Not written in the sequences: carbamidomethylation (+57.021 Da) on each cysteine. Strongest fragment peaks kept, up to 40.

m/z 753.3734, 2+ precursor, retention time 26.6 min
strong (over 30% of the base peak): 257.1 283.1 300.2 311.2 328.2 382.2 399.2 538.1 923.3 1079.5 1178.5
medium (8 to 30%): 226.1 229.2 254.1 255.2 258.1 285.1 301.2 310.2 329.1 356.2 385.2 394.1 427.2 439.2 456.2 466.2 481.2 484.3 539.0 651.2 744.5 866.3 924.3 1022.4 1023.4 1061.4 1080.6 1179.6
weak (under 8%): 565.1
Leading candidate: AGAGAVGVGSQLGSCSK (very high, 99%)
Monoisotopic mass: 1504.7304 Da
Precursor mass error: +1.2 ppm
Explained intensity: 77%
Cleavages seen: 10 of 16
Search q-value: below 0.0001
Organism: Bacillus subtilis
Fragment matches: a4+ (229.2); b4+ (257.1); a5+ (300.2); b5-H2O+ (310.2); b5+ (328.2); y3+ (394.1); a6+ (399.2); b6+ (427.2); a7+ (456.2); b7-H2O+ (466.2); y4+ (481.2); b7+ (484.3); y5+ (538.1); y5+ 13C (539.0); b8-H2O+ (565.1); y6+ (651.2); precursor-H2O++ (744.5); y8+ (866.3); y9+ (923.3); y9+ 13C (924.3); y10+ (1022.4); y10+ 13C (1023.4); y11-H2O+ (1061.4); y11+ (1079.5); y11+ 13C (1080.6); y12+ (1178.5); y12+ 13C (1179.6)

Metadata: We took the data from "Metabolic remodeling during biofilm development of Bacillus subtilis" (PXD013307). The sample analysed here came from Bacillus subtilis subsp. subtilis NCIB 3610 = ATCC 6051 = DSM 10. The sample: strain: NCIB 3610; material: pellicle biofilm cells; time: 28 h. Proteins were cut into peptides with trypsin. Acquired with HCD fragmentation. Low-resolution MS/MS; allow 0.5 m/z on fragment masses.